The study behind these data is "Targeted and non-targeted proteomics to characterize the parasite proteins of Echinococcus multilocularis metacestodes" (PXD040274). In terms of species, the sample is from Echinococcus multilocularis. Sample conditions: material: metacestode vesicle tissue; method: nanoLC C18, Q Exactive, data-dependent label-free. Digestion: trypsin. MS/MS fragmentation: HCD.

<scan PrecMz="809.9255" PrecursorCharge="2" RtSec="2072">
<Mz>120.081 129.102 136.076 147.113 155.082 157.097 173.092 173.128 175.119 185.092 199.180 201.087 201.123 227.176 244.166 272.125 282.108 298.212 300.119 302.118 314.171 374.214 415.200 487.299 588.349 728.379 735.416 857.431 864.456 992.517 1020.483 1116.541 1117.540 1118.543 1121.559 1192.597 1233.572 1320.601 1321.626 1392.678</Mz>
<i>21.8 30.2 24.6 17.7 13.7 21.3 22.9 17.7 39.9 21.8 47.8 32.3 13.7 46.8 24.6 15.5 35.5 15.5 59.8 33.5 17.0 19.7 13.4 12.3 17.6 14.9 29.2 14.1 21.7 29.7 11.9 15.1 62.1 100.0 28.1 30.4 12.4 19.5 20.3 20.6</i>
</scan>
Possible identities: {"LLAEAEQEFTLAQR": "99%"}
Elemental formula: C71H115N19O24
Share of listed intensity explained: 39%
Source protein: Microtubule associated protein 1S (EmuJ_000346700, A0A068XZZ3)
Organism: Echinococcus multilocularis
Measured neutral mass: 1617.836 Da
Residues whose order the peaks leave open: A12-Q13
Fragment annotation:
y1	175.119
y3	374.214
y4	487.299
y5	588.349
y6	735.416
y7	864.456
y8	992.517
y9	1121.559
y10	1192.597
y12	1392.678
b2	227.176
b3	298.212
a2	199.180
int AEA	272.125
int LAE	314.171
immonium F	120.081